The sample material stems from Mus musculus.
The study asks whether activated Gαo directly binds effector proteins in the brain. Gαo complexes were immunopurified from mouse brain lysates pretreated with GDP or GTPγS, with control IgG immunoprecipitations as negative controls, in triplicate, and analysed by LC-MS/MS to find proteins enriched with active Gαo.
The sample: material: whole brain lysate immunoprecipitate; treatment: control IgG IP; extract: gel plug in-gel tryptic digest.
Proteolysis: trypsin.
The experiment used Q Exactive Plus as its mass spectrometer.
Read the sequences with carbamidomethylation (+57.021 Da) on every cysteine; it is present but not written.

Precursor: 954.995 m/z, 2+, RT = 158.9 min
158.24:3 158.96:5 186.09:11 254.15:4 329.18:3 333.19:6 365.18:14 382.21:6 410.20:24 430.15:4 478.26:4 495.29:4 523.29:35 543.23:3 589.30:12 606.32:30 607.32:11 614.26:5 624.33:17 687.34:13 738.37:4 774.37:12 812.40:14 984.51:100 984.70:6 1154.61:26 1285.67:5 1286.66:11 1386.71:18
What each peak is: 333.19: y3 +SAR, 687.34: y7, 774.37: y8 +S, 984.51: y10 +PL, 1154.61: y12 +GL, 1386.71: y14 +TM, 410.20: b4, 523.29: b5 +I, 624.33: b6 +T, 812.40: b8 +MG, 606.32: b6-H2O, 382.21: a4, 495.29: a5, 186.09: internal AN
Likeliest peptide: (-17.03)-QLANITMGLPLSPAADSAR
Confidence: 0.99
Calculated mass: 1907.9775 Da; Explained intensity: 77%; Bonds covered: 9 of 18; Protein: WD repeat-containing protein 7 (Wdr7, Q920I9); Residues: 1234-1252; Neutral mass: 1907.975 Da; Order not fixed by the main ion series: Q1-N4, P10-L11, P13-D16, S17-R19